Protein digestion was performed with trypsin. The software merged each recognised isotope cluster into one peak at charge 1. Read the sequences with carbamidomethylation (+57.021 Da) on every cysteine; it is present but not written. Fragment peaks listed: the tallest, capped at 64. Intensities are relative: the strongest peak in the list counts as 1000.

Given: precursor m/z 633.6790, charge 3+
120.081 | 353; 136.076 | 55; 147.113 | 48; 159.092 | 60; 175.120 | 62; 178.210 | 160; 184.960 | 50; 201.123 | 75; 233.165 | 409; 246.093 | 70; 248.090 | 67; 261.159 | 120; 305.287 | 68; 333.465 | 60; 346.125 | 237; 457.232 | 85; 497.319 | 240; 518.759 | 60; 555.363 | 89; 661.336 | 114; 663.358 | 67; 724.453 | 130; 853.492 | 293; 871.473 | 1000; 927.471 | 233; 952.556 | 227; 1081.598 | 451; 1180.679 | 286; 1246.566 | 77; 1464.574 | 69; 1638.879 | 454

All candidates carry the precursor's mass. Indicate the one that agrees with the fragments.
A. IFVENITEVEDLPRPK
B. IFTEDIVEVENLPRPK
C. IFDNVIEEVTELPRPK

IFTEDIVEVENLPRPK, listed as B.

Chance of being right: 0.99
Interpreted peaks: 1638.88 (y14); 1081.60 (y9); 233.17 (a2); 120.08 (F immonium); 853.49 (y7); 1180.68 (y10); 497.32 (y4); 346.13 (internal-TED); 952.56 (y8); 724.45 (y6); 261.16 (b2); 457.23 (internal-EDIV); 147.11 (y1)